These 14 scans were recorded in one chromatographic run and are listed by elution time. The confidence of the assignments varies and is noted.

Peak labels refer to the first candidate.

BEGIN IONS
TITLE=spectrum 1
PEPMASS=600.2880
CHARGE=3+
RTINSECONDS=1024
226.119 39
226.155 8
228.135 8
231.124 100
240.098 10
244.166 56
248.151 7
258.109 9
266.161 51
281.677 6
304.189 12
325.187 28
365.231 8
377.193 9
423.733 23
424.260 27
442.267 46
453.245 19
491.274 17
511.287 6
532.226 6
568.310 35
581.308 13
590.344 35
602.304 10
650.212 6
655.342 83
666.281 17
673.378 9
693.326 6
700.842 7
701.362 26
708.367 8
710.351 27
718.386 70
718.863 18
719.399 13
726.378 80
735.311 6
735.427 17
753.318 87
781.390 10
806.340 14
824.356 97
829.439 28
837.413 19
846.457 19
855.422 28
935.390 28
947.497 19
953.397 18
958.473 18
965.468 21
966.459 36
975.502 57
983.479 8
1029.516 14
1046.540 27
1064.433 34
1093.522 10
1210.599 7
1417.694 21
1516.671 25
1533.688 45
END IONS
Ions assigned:
226.12 int(PQ)
226.16 y2-H2O
228.14 int(QV)
240.10 int(QE-H2O)
244.17 y2
248.15 b2-H2O
258.11 int(QE)
266.16 b2
325.19 int(PQV)
423.73 b7²⁺
424.26 y4-H2O
442.27 y4
453.25 int(PQVQ)
491.27 b4
511.29 y5-H3PO4
532.23 y10-H2O²⁺
568.31 y6-H3PO4
581.31 int(PQVQQ)
590.34 b5
655.34 y7-H3PO4
666.28 y6
710.35 int(PQVQQE)
726.38 y8-H3PO4
735.31 y7-H2O
753.32 y7
806.34 y8-H2O
824.36 y8
829.44 b7-NH3
846.46 b7
855.42 y9-H3PO4
935.39 y9-H2O
953.40 y9
958.47 b8-NH3
975.50 b8
983.48 y10-H3PO4
1029.52 b9-NH3
1046.54 b9
1064.43 y10-NH3
1210.60 y12-H3PO4
1516.67 y14-NH3
1533.69 y14
Ranked matches:
1. KHPQVQQEASGS(+79.97)PTPK (confidence 95%)
Protein match: High mobility group protein HMG-I/HMG-Y (LOC113068669, A0A6P6MMH7)

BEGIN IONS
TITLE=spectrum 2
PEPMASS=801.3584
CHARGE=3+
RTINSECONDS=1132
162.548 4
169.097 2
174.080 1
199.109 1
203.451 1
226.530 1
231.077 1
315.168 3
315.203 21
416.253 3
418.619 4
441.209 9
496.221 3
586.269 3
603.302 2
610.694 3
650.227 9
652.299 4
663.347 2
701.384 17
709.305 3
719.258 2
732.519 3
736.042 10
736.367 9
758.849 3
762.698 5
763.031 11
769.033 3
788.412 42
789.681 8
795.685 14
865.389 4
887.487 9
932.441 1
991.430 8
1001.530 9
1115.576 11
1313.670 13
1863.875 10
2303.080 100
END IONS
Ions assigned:
169.10 b2-NH3
199.11 int(PT)
315.17 b3
315.20 y3
416.25 y4
441.21 b5-H3PO4
496.22 b10-H3PO4²⁺
652.30 b13-H3PO4²⁺
701.38 y7
709.31 b14-H3PO4²⁺
758.85 b15-H3PO4²⁺
788.41 y8
795.69 precursor-NH3³⁺
865.39 b8
887.49 y9
932.44 y18²⁺
991.43 b10-H3PO4
1001.53 y10
1115.58 y11
1313.67 y13
1863.88 y18
Ranked matches:
1. KGEGS(+79.97)PTKGS(+79.97)PTNNVSPTSTPAK (confidence 95%)

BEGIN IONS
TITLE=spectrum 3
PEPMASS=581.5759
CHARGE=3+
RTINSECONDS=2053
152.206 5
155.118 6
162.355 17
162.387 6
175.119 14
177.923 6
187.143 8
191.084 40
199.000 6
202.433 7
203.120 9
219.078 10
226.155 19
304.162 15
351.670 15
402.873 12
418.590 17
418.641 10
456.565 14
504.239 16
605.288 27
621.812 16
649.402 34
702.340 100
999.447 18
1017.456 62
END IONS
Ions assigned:
175.12 y1
191.08 a2
219.08 b2
226.16 int(PK)
304.16 y2
351.67 y6²⁺
504.24 y4
605.29 y5
621.81 y11²⁺
702.34 y6
999.45 y9-H2O
1017.46 y9
Ranked matches:
1. SMS(+79.97)DPKPMSPTAEER (confidence 85%)
2. S(+79.97)MSDPKPMSPTAEER (confidence 10%)

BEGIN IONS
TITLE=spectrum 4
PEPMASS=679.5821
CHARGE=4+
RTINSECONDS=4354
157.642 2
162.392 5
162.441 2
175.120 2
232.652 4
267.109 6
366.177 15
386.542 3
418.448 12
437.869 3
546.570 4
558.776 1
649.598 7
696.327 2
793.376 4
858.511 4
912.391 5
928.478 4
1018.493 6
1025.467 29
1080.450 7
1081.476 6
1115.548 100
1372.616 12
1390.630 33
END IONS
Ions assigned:
175.12 y1
267.11 b2
366.18 b3
793.38 y6
1018.49 y8
1115.55 y9
1372.62 b13-H2O
1390.63 b13
Ranked matches:
1. EHVPEDSRPATGNPLPPQIFNEDR (confidence 90%)

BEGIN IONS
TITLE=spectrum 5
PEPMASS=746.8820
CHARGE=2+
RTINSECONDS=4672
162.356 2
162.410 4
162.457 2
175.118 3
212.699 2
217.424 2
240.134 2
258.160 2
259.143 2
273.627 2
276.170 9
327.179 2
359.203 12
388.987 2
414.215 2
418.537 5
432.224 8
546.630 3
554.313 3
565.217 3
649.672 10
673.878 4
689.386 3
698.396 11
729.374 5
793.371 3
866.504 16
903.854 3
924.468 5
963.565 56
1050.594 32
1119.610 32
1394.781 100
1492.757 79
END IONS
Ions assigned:
175.12 y1
258.16 b2-H2O
259.14 b2-NH3
276.17 b2
359.20 y3
432.22 b4-H3PO4
866.50 y8
963.57 y9
1050.59 y10
1119.61 y11-H3PO4
1492.76 precursor
Ranked matches:
1. KFS(+79.97)SPPPLSIPSR (confidence 85%)
2. KFSS(+79.97)PPPLSIPSR (confidence 15%)

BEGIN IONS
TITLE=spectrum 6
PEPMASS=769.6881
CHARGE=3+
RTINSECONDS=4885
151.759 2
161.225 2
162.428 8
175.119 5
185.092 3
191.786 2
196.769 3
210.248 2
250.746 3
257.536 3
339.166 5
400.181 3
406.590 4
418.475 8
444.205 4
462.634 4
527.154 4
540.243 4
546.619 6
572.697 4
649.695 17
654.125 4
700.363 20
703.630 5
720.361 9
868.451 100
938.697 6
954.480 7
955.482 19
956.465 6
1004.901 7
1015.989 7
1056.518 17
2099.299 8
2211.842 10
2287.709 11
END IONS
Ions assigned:
175.12 y1
185.09 int(PS)
444.21 int(PSATS)
700.36 y6
720.36 y15²⁺
868.45 y8
955.48 y9
Ranked matches:
1. APSSAS(+79.97)LSSAGPSATSPAPADLER (confidence 25%)
2. APS(+79.97)SASLSSAGPSATSPAPADLER (confidence 15%)
3. APSSASLS(+79.97)SAGPSATSPAPADLER (confidence 15%)
4. APSS(+79.97)ASLSSAGPSATSPAPADLER (confidence 15%)

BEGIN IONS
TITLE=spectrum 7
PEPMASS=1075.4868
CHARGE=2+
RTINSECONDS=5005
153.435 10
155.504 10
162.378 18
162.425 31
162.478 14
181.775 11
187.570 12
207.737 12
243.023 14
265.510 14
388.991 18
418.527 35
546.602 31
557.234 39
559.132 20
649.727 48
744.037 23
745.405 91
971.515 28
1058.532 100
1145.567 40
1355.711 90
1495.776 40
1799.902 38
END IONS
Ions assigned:
557.23 b5
745.41 y7
971.52 y9
1058.53 y10
1145.57 y11
1355.71 y13
1495.78 y15-H3PO4
Ranked matches:
1. DAQNQAS(+79.97)PLSSPEPVSDISK (confidence 90%)
Protein match: Protein FAM57B (tlcd3a, A0A6P6K898)

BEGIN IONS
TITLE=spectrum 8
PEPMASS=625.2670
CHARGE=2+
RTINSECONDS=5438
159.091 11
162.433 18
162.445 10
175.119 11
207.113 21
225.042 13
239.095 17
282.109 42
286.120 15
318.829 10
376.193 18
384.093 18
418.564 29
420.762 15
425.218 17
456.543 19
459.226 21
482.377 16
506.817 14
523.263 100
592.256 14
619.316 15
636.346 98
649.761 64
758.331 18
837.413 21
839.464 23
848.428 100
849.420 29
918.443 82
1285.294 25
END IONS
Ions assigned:
175.12 y1
207.11 a2
376.19 y3
384.09 b3-H2O
459.23 y8-H3PO4²⁺
523.26 y4
619.32 y5-NH3
636.35 y5
848.43 y7
Ranked matches:
1. FSS(+79.97)PDLFNSR (confidence 95%)

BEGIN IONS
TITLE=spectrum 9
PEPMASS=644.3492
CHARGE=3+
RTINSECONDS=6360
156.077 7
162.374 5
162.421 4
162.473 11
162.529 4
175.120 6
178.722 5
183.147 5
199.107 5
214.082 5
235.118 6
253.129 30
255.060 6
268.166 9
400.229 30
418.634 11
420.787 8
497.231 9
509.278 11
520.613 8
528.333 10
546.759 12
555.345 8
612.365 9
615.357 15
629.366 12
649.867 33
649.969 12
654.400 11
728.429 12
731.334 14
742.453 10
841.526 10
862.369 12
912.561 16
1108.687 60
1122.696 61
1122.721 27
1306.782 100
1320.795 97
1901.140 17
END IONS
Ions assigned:
175.12 y1
268.17 int(PVA)
400.23 y3
528.33 y4
615.36 y5
728.43 y6
841.53 y7
912.56 y8
1108.69 y10
1306.78 y12
Ranked matches:
1. VGS(+79.97)TSLPTPVALISKPQR (confidence 45%)
2. VGST(+79.97)SLPTPVALISKPQR (confidence 25%)
3. VGSTS(+79.97)LPTPVALISKPQR (confidence 25%)
Protein match: Arf-GAP with GTPase, ANK repeat and PH domain-containing protein 1-like isoform X1 (LOC113041595, A0A6P6J6Q6)

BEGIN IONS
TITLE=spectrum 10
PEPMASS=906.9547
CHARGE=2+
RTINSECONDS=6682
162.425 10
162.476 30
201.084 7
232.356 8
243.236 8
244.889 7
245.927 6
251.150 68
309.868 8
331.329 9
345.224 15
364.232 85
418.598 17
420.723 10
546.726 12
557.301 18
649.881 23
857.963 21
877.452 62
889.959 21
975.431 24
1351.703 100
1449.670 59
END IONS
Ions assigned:
251.15 b2
345.22 y3
364.23 b3
557.30 y5
857.96 precursor-H3PO4²⁺
877.45 y9-H3PO4
975.43 y9
1351.70 y13-H3PO4
1449.67 y13
Ranked matches:
1. IHLPLTYPPGS(+79.97)PDLGR (confidence 90%)

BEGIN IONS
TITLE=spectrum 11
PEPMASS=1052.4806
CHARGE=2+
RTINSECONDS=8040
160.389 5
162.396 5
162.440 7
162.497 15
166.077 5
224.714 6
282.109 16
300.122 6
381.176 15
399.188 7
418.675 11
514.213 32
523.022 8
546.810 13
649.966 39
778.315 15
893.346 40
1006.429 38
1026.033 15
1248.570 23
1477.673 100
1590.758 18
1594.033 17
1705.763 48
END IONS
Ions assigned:
282.11 b3-H2O
300.12 b3
381.18 b4-H2O
399.19 b4
514.21 b5
778.32 y6
893.35 y7
1006.43 y8
1248.57 y10
1477.67 y12
1590.76 y13
1705.76 y14
Ranked matches:
1. DPSVDITQELIDESEEER (confidence 90%)

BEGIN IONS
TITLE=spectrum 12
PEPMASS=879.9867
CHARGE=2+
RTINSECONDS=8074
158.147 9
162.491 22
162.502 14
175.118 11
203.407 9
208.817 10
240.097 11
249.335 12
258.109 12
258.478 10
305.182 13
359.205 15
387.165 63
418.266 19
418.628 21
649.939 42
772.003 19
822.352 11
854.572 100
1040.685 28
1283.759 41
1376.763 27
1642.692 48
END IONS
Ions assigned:
240.10 b2-H2O
258.11 b2
305.18 y3
387.17 b3-H2O
418.27 y4
854.57 y8
1283.76 y12
Ranked matches:
1. EQFAENSVPLLLIGTK (confidence 90%)

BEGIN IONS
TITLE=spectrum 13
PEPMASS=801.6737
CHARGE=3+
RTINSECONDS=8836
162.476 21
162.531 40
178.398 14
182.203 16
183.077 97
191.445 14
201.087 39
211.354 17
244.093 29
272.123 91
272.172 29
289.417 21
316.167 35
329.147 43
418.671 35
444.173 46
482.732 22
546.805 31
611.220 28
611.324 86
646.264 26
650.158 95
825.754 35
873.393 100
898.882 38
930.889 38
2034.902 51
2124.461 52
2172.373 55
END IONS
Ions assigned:
183.08 b2-H2O
201.09 b2
244.09 int(AGD)
272.12 b3
272.17 y2
316.17 int(PAF)
329.15 b4
444.17 b5
611.32 y5
930.89 y16²⁺
Ranked matches:
1. (+42.01)-SAAGDVPAFFQNM(+15.99)GSSS(+79.97)PNQPR (confidence 55%)
2. (+42.01)-SAAGDVPAFFQNM(+15.99)GS(+79.97)SSPNQPR (confidence 20%)
3. (+42.01)-SAAGDVPAFFQNM(+15.99)GSS(+79.97)SPNQPR (confidence 15%)

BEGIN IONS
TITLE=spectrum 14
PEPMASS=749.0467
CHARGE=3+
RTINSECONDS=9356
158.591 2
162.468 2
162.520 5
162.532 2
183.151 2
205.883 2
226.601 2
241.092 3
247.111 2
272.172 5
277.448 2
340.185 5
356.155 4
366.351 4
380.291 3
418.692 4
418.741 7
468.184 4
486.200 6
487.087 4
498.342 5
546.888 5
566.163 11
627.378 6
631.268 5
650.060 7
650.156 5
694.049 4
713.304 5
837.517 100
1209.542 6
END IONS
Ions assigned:
272.17 y2
340.19 int(PIE)
356.16 int(PSGN)
486.20 b5-H3PO4
498.34 y4
566.16 b5-H2O
627.38 y5
837.52 y7
Ranked matches:
1. (-17.03)-QGS(+79.97)FTIEKPSGNVPIELIPR (confidence 55%)
2. (-17.03)-QGSFT(+79.97)IEKPSGNVPIELIPR (confidence 20%)
3. (-17.03)-QGSFTIEKPS(+79.97)GNVPIELIPR (confidence 15%)

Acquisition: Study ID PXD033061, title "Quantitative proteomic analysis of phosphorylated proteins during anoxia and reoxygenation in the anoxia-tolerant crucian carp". Source species: Carassius carassius. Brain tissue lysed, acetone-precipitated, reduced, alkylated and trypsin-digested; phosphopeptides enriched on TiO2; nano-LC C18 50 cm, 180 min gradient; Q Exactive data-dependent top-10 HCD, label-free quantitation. Experimental condition: material: brain; extract: phosphopeptides (TiO2 enrichment). The digestion used trypsin. For these measurements the instrument was Q Exactive.